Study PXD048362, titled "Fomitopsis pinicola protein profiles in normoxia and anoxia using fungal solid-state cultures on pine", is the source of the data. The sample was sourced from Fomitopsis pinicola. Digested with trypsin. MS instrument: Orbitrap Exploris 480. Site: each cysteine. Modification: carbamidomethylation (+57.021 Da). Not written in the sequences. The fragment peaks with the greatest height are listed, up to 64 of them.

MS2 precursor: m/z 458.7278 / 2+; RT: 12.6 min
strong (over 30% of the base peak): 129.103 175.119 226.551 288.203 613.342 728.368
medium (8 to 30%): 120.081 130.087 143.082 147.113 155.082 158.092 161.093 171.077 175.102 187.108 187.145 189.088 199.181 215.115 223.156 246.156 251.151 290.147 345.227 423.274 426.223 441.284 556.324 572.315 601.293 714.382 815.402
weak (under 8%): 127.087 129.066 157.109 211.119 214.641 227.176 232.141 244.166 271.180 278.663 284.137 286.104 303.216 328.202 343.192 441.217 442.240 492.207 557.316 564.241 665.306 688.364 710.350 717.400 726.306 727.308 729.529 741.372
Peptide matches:
  TSDGPNGIR, probability 0.99
Formula: C36H61N13O15; Precursor error: +0.0 ppm; Share of listed intensity explained: 44%; Observed mass: 915.441 Da; Order taken from the database: P5-N6
Interpreted peaks: 175.12 = y1, 288.20 = y2, 345.23 = y3, 556.32 = y5, 278.66 = y5^2, 613.34 = y6, 728.37 = y7, 815.40 = y8, 189.09 = b2, 157.11 = y1-H2O, 158.09 = y1-NH3, 271.18 = y2-NH3, 328.20 = y3-NH3, 442.24 = y4-NH3, 710.35 = y7-H2O, 171.08 = b2-H2O, 286.10 = b3-H2O, 161.09 = a2, 127.09 = int. GP-CO, 155.08 = int. GP